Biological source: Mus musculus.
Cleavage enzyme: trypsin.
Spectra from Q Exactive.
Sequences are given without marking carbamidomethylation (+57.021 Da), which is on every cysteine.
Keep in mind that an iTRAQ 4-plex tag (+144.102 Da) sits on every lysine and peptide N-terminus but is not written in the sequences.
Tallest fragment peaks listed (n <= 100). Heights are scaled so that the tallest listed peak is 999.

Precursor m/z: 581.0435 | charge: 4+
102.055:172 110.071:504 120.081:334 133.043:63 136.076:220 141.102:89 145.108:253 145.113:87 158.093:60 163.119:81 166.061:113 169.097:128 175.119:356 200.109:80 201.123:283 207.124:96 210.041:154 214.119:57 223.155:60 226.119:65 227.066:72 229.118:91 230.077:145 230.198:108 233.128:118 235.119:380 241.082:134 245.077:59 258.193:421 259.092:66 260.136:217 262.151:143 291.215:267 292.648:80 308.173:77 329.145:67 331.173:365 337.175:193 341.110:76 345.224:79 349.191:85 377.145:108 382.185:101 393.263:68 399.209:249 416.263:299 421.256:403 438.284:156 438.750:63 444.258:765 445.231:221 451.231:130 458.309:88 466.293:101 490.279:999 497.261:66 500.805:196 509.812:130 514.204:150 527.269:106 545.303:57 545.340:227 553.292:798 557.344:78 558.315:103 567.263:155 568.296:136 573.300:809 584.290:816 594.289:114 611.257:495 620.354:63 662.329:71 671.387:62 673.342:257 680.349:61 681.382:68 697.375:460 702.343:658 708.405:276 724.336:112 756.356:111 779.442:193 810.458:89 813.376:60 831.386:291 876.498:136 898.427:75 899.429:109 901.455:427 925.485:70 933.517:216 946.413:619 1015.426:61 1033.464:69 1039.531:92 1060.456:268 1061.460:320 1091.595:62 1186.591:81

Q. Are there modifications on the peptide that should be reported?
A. No modifications to list.

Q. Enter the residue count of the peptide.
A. Its length is 18 residues.

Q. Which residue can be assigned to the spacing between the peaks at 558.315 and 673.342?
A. The match is aspartate (D): gap 115.027, residue mass 115.027.

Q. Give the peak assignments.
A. immonium H at 110.071 | immonium F at 120.081 | immonium Y at 136.076 | cleaved tag at 145.108 | y1-NH3 at 158.093 | y1 at 175.119 | y3++ at 200.109 | y6+++ at 233.128 | y2 at 262.151 | y5++ at 292.648 | b1 at 308.173 | b4++ at 337.175 | y6++ at 349.191 | internal-FND at 377.145 | y3-NH3 at 382.185 | y3 at 399.209 | b2 at 445.231 | b6++ at 451.231 | internal-HFND at 514.204 | y4 at 527.269 | b3 at 558.315 | y5-NH3 at 567.263 | y5 at 584.290 | internal-PHFND at 611.257 | y11++ at 662.329 | b4 at 673.342 | y6-NH3 at 680.349 | y6 at 697.375 | y12-NH3++ at 702.343 | b11++ at 756.356 | y7 at 810.458 | b6 at 901.455 | y8 at 925.485 | y9 at 1039.531 | y10 at 1186.591

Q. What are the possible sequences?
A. YHIDLDPHFNDILGQHSR [0.99]

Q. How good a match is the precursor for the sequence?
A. Error in ppm: -0.9 (calculated m/z 581.0440).

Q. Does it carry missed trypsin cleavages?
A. None.

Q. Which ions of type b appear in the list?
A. b1, b2, b3, b4, b6 and b11.

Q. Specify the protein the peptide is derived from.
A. Casein kinase II subunit alpha' (Csnk2a2, O54833), residues 262 to 279 (shared; other genes: 1).